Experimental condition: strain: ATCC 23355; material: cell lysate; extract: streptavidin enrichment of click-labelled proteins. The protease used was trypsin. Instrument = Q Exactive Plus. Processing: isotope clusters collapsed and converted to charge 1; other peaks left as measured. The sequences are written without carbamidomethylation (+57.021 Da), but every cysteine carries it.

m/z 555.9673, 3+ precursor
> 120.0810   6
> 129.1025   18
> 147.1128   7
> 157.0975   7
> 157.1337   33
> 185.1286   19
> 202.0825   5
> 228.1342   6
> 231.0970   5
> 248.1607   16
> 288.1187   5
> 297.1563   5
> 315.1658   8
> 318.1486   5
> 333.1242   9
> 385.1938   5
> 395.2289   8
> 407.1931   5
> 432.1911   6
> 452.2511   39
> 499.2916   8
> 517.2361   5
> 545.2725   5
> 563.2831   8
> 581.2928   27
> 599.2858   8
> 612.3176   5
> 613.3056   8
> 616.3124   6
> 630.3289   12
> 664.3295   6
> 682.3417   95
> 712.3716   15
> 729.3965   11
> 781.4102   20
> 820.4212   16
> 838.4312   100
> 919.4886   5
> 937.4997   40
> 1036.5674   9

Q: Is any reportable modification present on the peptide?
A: None to report.

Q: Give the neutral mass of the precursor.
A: Using (m/z − 1.00728) × 3, the mass is 1664.880 Da.

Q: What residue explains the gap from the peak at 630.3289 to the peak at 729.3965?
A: With a residue mass of 99.0684, valine (V) matches the gap of 99.0676.

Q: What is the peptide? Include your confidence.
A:
- ALLNSMVVGVTEGFTK [99%]

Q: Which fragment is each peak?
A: {"120.08": "imm. F", "129.10": "y1-H2O", "147.11": "y1", "157.10": "internal VG", "157.13": "a2", "185.13": "b2", "202.08": "internal NS", "228.13": "internal LN", "231.10": "internal TE", "248.16": "y2", "288.12": "internal TEG", "297.16": "internal LNS-H2O", "315.17": "internal LNS", "318.15": "internal SMV", "333.12": "internal NSM", "395.23": "y3", "432.19": "internal NSMV", "452.25": "y4", "499.29": "b5", "563.28": "y5-H2O", "581.29": "y5", "612.32": "b6-H2O", "613.31": "b6-NH3", "630.33": "b6", "664.33": "y6-H2O", "682.34": "y6", "712.37": "b7-NH3", "729.40": "b7", "781.41": "y7", "820.42": "y8-H2O", "838.43": "y8", "919.49": "y9-H2O", "937.50": "y9", "1036.57": "y10"}

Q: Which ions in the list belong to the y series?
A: y1, y2, y3, y4, y5, y6, y7, y8, y9 and y10.

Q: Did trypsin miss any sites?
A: It has none.